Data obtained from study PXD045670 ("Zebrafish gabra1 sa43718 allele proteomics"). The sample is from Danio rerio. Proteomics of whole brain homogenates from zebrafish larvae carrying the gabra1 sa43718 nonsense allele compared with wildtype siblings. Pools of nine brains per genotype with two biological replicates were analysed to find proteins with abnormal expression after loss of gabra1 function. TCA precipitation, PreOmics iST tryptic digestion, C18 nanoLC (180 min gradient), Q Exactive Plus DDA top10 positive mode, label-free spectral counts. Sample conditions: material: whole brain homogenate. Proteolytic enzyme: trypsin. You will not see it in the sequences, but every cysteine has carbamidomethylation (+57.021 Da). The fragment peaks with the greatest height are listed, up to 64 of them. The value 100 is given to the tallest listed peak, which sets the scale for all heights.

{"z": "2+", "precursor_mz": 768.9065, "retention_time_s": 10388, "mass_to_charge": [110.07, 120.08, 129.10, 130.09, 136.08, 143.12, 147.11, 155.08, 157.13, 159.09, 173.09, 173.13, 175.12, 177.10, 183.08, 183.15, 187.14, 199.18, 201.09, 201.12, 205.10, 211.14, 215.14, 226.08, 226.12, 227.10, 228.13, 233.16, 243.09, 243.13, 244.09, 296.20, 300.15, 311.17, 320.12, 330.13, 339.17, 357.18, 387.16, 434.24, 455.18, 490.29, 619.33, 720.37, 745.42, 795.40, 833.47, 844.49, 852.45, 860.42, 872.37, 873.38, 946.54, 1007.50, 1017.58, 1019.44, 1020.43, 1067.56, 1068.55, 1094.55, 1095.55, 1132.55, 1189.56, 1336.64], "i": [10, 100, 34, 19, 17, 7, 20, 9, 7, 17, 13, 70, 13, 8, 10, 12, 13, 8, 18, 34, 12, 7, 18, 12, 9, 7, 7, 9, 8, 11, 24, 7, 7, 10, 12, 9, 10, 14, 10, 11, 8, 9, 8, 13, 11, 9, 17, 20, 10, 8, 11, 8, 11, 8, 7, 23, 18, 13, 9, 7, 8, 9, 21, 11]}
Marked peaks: [(147.11, "y1"), (434.24, "y3"), (852.45, "y7"), (1067.56, "y9"), (244.09, "b2"), (357.18, "b3"), (129.10, "y1-18"), (130.09, "y1-17"), (226.08, "b2-18"), (339.17, "b3-18"), (120.08, "immonium F"), (159.09, "immonium W")]
Call: ENLLSQGFTIWTK (0.99)
Calculated mass: 1535.7984 Da | Error: +0.0 ppm | Intensity explained: 30% | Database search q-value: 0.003 | Source protein: SWI/SNF-related matrix-associated actin-dependent regulator of chromatin subfamily A member 5 (smarca5, B8A552) | Order taken from the database: E1-N2, S5-Q6, G7-I10, W11-T12